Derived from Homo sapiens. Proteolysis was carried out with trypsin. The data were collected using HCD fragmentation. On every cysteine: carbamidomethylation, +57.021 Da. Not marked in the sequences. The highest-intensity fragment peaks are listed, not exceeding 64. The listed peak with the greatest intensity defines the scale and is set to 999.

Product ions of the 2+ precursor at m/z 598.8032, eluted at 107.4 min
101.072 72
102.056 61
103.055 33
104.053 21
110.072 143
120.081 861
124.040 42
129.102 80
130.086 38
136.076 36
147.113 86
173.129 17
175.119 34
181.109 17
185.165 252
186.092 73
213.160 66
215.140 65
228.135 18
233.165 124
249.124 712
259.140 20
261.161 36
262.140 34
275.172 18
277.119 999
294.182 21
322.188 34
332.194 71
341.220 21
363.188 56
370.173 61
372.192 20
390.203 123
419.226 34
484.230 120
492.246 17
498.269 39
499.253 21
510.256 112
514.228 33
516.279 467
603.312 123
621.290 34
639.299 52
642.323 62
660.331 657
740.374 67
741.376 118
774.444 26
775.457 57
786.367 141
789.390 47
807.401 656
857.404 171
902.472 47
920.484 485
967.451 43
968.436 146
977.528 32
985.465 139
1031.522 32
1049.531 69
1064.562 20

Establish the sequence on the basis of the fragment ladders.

From precursor m/z 598.8032 and charge 2+, the neutral mass comes to 1195.592 Da.

Series: y; read from: C-terminus; start: water plus a proton (19.018):
y1 147.113: +128.095 = K
y2 275.172: +128.059 = Q
y3 332.194: +57.022 = G
y4 419.226: +87.032 = S
y5 516.279: +97.053 = P
y6 603.312: +87.033 = S
y7 660.331: +57.019 = G
y8 807.401: +147.070 = F
y9 920.484: +113.083 = L/I
y10 1049.531: +129.047 = a gap consistent with E
Delta (MH+ - last y): 147.07 = F

Here is the b series, read from the N-terminus and starting from a proton (1.007):
b2 277.119: +276.112 = perhaps E + F (order unknown)
b3 390.203: +113.084 = L/I

The steps fix F[gap 129.047]LFGSPSGQK, where a mass stands for residues that they leave open. Mass does not tell L from I, so L stands for either.

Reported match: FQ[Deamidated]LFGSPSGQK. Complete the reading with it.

Gap 129.047 -> Q[Deamidated] (129.043)
Whole peptide: calculated 1195.587 Da, measured 1195.592.

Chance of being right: 0.99
Peak identities:
277.12,b(2)
120.08,imm F
249.12,a(2)
660.33,y(7)
807.40,y(8)
920.48,y(9)
516.28,y(5)
233.17,internal-LF-CO
390.20,b(3)
603.31,y(6)
147.11,y(1)
129.10,y(1)-H2O
101.07,imm Q
332.19,y(3)
1049.53,y(10)
642.32,y(7)-H2O
370.17,internal-PSGQ
902.47,y(9)-H2O
789.39,y(8)-H2O
498.27,y(5)-H2O
130.09,y(1)-NH3
261.16,internal-LF
419.23,y(4)
1031.52,y(10)-H2O
499.25,y(5)-NH3
372.19,b(3)-H2O
275.17,y(2)